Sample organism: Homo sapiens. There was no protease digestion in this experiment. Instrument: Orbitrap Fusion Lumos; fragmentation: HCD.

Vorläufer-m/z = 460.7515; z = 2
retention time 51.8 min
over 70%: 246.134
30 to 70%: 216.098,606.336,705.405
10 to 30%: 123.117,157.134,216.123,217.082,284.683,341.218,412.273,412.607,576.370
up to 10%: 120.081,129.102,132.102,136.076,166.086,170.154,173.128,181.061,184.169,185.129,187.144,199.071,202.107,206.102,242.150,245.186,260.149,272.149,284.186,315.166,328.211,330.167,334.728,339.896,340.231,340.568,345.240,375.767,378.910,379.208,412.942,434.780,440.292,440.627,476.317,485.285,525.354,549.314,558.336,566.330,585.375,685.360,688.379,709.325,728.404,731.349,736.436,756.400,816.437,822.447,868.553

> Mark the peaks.
120.081,immonium F
166.086,y1
199.071,b2-NH3
216.098,b2
315.166,b3
379.208,y3
549.314,y5
606.336,y6
688.379,y7-NH3
705.405,y7
816.437,y8-NH3

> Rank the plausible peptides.
SQVGGLGRF
Assignment confidence: near certain, 99%

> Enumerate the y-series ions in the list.
y1, y3, y5, y6 and y7.

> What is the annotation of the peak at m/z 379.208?
At m/z 379.208: y3, corresponding to the last 3 residues (GRF), charge 1+.